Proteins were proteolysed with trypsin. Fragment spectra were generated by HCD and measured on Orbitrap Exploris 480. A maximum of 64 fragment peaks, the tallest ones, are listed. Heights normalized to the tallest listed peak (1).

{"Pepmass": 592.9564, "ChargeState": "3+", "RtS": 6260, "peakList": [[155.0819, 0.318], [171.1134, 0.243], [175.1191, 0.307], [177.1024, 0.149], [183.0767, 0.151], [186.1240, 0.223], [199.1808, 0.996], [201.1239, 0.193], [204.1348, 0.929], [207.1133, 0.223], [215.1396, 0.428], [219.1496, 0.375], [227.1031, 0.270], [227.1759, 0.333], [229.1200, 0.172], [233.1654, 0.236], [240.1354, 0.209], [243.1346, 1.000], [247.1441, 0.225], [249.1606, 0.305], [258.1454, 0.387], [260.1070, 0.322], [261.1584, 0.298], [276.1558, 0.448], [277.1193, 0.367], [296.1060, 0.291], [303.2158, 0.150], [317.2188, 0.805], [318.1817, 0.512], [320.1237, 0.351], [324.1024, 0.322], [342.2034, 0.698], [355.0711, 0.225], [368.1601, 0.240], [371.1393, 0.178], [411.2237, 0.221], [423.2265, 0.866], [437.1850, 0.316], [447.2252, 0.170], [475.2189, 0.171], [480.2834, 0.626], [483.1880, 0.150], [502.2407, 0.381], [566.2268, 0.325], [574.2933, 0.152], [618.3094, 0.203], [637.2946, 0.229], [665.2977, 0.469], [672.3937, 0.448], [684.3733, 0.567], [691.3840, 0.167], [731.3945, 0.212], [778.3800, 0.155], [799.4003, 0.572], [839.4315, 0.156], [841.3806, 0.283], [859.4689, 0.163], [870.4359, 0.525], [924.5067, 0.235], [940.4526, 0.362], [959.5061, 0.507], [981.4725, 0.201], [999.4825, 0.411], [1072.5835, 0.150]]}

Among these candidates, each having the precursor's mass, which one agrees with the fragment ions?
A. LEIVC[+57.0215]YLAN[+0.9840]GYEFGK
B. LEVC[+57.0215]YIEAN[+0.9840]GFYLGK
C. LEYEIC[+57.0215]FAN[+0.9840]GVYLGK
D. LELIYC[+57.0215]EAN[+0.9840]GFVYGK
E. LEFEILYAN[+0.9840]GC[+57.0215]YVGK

LEVC[+57.0215]YIEAN[+0.9840]GFYLGK, option B.

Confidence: secure
Interpreted peaks: 243.1346 -> b2, 204.1348 -> y2, 317.2188 -> y3, 342.2034 -> b3, 480.2834 -> y4, 799.4003 -> y7, 684.3733 -> y6, 870.4359 -> y8, 665.2977 -> b5, 215.1396 -> a2, 999.4825 -> y9, 320.1237 -> int N[+0.9840]GF, 566.2268 -> int C[+57.0215]YIE, 437.1850 -> int C[+57.0215]YI, 368.1601 -> int GFY, 186.1240 -> y2-H2O, 981.4725 -> y9-H2O, 778.3800 -> b6, 483.1880 -> int N[+0.9840]GFY